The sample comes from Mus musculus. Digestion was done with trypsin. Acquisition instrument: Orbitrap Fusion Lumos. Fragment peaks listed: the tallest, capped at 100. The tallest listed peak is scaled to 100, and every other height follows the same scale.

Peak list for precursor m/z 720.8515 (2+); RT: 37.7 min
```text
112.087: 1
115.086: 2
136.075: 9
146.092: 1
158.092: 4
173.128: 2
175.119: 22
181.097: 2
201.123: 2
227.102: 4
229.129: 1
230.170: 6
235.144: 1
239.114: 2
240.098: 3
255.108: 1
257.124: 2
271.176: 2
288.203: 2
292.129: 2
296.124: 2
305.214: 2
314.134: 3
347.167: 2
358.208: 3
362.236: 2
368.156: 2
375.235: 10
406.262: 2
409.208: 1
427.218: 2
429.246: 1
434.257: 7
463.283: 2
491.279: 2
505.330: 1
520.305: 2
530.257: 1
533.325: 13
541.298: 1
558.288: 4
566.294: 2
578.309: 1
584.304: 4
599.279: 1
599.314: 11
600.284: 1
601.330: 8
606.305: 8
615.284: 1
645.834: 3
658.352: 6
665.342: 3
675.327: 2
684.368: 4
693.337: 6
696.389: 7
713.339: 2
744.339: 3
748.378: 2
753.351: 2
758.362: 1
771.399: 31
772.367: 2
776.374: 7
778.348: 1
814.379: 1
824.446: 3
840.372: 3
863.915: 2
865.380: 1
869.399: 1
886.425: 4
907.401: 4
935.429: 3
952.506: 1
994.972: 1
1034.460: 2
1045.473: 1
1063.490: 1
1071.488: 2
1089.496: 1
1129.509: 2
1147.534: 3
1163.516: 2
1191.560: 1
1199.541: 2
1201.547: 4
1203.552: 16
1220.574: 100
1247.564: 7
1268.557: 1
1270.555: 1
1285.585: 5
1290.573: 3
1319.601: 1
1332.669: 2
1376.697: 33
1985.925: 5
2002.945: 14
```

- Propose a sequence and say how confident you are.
  1. (+304.21)-GEDSM(+15.99)PESLR (high)

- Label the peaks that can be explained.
  175.119 → y1
288.203 → y2
375.235 → y3
601.330 → y5
362.236 → b1
491.279 → b2
606.305 → b3
693.337 → b4
840.372 → b5
158.092 → y1-NH3
271.176 → y2-NH3
358.208 → y3-NH3
584.304 → y5-NH3
684.368 → y6-CH4SO
771.399 → y7-CH4SO
886.425 → y8-CH4SO
675.327 → b4-H2O
776.374 → b5-CH4SO
1089.496 → b8-CH4SO
463.283 → a2
578.309 → a3
665.342 → a4
112.087 → immonium R-NH3
305.214 → tag ion

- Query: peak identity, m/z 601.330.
  Identity of m/z 601.330: y5 - the last 5 residues (PESLR), charge 1+.

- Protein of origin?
  UDP-glucose 4-epimerase (Gale, Q8R059), residues 40 to 49.